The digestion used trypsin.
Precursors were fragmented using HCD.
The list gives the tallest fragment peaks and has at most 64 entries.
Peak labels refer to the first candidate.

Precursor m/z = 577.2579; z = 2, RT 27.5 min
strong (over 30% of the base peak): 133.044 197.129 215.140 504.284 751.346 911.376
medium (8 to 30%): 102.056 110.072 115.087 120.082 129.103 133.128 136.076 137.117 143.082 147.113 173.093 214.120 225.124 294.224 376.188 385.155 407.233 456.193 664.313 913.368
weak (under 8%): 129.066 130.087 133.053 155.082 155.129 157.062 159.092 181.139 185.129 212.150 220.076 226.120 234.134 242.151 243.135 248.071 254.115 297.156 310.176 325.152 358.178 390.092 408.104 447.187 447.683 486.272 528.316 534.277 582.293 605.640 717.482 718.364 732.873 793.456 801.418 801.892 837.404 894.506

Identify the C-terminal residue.
The residue is lysine (K).

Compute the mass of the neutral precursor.
By the relation M = (m/z − 1.00728) × 2, M is 1152.501 Da.

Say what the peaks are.
147.113 (y1+ +K), 310.176 (y2+ +Y), 407.233 (y3+ +P), 504.284 (y4+ +P), 664.313 (y5+ +C[Carbamidomethyl]), 751.346 (y6+ +S), 911.376 (y7+ +C[Carbamidomethyl]), 456.193 (y7++), 243.135 (b2+ +EL), 129.103 (y1-H2O+), 130.087 (y1-NH3+), 486.272 (y4-H2O+), 447.187 (y7-H2O++), 447.683 (y7-NH3++), 225.124 (b2-H2O+), 385.155 (b3-H2O+), 102.056 (a1+), 215.140 (a2+), 220.076 (int. C[Carbamidomethyl]S-CO), 248.071 (int. C[Carbamidomethyl]S), 358.178 (int. PPY), 390.092 (int. C[Carbamidomethyl]SC[Carbamidomethyl]-H2O), 408.104 (int. C[Carbamidomethyl]SC[Carbamidomethyl]), 133.044 (imm. C(cam)), 136.076 (imm. Y)

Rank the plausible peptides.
{"ELC[Carbamidomethyl]SC[Carbamidomethyl]PPYK": 0.99}

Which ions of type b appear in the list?
b2.

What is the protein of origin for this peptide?
Lysine-specific demethylase 5B (KDM5B, Q9UGL1), residues 721 to 729.

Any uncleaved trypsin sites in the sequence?
No site was missed.